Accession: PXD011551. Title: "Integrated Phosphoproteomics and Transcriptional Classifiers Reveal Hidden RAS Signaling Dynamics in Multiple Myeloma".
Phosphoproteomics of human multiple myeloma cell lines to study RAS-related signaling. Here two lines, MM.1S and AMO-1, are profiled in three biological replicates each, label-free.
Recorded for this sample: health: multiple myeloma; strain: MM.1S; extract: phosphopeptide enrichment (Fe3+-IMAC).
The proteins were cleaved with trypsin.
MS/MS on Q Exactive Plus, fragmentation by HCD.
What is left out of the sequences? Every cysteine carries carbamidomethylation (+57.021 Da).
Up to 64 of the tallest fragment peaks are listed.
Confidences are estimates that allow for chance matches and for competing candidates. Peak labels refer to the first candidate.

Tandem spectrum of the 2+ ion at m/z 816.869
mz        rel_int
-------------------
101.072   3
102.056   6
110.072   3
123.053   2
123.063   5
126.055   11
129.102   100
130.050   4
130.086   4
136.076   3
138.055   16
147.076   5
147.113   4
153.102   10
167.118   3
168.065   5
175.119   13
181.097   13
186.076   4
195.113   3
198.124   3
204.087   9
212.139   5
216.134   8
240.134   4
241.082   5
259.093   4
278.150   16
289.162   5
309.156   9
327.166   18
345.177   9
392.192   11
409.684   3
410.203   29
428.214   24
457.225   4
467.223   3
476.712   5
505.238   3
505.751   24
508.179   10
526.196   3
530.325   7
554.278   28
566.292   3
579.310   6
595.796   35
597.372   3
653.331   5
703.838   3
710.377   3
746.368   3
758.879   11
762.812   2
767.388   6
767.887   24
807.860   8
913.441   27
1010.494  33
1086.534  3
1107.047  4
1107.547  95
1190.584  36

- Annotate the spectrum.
  1107.547 y9; 1190.584 y10-H3PO4; 595.796 y10-H3PO4^2; 1010.494 y8; 554.278 y9^2; 913.441 y7; 767.887 precursor-H3PO4^2; 428.214 b4-H3PO4; 505.751 y8^2; 327.166 b3-H2O; 175.119 y1; 508.179 b4-H2O; 345.177 b3; 807.860 precursor-H2O^2; 216.134 internal SK; 102.056 a1; 653.331 y5; 457.225 y7^2; 195.113 internal PP; 467.223 y3; 136.076 imm. Y; 167.118 internal PP-CO; 526.196 b4; 566.292 y4; 198.124 internal SK-H2O

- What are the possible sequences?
  1. ESKT(+79.97)PPPYSVYER - 99%

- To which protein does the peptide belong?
  Dedicator of cytokinesis protein 4 (DOCK4, Q8N1I0), residues 1896 to 1908.

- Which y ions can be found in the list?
  y1, y3, y4, y5, y7, y8 and y9.

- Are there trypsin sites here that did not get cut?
  1 missed, following K3.